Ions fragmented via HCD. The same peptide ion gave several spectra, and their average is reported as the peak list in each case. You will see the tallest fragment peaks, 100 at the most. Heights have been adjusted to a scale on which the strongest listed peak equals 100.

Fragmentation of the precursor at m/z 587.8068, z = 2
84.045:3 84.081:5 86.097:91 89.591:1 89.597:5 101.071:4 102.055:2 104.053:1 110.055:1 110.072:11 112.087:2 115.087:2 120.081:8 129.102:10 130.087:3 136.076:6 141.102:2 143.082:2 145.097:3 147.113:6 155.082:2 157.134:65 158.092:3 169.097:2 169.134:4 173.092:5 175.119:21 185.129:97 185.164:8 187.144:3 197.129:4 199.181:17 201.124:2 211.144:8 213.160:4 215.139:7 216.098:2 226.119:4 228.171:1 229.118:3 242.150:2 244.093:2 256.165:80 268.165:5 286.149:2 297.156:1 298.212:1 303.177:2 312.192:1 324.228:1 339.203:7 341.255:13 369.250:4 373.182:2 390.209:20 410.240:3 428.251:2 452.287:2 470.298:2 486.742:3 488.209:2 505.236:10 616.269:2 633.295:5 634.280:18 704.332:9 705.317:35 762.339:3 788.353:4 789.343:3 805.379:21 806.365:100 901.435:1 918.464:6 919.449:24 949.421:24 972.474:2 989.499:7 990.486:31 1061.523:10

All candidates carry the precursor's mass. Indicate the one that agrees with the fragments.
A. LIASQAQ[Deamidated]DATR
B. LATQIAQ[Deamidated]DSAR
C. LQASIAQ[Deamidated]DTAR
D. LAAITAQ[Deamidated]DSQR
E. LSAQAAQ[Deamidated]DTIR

The answer is D, LAAITAQ[Deamidated]DSQR. b and y ions matched: 3 for A, 4 for B, 3 for C, 14 for D and 5 for E.

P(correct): 0.99
Fragment assignments: 84.045 -> Q-NH3 immonium | 86.097 -> L/I immonium | 101.071 -> Q immonium | 112.087 -> R-NH3 immonium | 115.087 -> internal-AA-CO | 143.082 -> internal-AA | 145.097 -> internal-TA-CO | 155.082 -> internal-TA-H2O | 157.134 -> a2 | 158.092 -> y1-NH3 | 173.092 -> internal-TA | 175.119 -> y1 | 185.129 -> b2 | 187.144 -> internal-IT-CO | 197.129 -> internal-IT-H2O | 215.139 -> internal-IT | 216.098 -> internal-SQ | 228.171 -> a3 | 256.165 -> b3 | 286.149 -> y2-NH3 | 303.177 -> y2 | 341.255 -> a4 | 369.250 -> b4 | 373.182 -> y3-NH3 | 390.209 -> y3 | 452.287 -> b5-H2O | 470.298 -> b5 | 486.742 -> y9-H2O++ | 488.209 -> y4-NH3 | 505.236 -> y4 | 616.269 -> y5-H2O | 634.280 -> y5 | 705.317 -> y6 | 788.353 -> y7-H2O | 789.343 -> y7-NH3 | 806.365 -> y7 | 901.435 -> y8-H2O | 919.449 -> y8 | 972.474 -> y9-H2O | 990.486 -> y9 | 1061.523 -> y10